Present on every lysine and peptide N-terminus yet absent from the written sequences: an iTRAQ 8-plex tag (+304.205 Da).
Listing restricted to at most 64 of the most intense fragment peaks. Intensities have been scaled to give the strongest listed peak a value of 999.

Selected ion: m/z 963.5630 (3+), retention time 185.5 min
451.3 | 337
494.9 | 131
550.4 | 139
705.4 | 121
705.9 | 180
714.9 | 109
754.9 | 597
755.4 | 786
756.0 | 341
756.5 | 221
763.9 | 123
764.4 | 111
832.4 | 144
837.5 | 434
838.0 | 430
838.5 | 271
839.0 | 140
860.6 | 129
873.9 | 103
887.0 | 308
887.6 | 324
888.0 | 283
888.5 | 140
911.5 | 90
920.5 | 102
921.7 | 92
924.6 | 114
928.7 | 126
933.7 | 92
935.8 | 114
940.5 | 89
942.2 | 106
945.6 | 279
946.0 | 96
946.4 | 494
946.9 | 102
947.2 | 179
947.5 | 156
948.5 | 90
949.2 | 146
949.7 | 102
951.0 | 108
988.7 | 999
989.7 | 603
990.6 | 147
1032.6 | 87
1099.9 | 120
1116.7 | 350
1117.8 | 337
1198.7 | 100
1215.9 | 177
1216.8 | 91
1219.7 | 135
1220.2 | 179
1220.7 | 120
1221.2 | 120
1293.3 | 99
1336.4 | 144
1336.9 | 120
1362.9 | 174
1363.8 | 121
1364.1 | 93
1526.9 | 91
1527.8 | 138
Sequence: FLFGGLAGMGATVFVQPLDLVK (confidence 90%)
Mods: only the fixed ones; Formula: C123[13C]14H218N30[15N]2O33S; Precursor error: +6.1 ppm; Explained intensity: 39%; Bonds covered: 8 of 21; Taxon: Mus musculus; Observed mass: 2887.667 Da; Residues the ladder does not order: F1-G8, G10-V13, P17-L20
Fragment matches:
988.7,y6
989.7,y6 isotope
754.9,b13-18^2
837.5,b14^2
1116.7,y7
451.3,y1
887.0,b15^2
1215.9,y8
1362.9,y9
550.4,y2
494.9,y6^2
763.9,b13^2
705.4,b12-18^2
1363.8,y9 isotope
942.2,b16-18^2
1198.7,b9
1216.8,y8 isotope
1526.9,b13
911.5,y14^2

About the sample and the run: Origin (species): Mus musculus. Conditions of this sample: material: brain; treatment: in vivo formaldehyde crosslinking (transcardiac perfusion); extract: anti-PrP immunoprecipitation eluate (HuM-D18 Fab), tryptic peptides. Peptides were generated by digestion with trypsin. MS/MS on Orbitrap Fusion, fragmentation by CID. Fragment masses are of low resolution, good to about 0.5 m/z.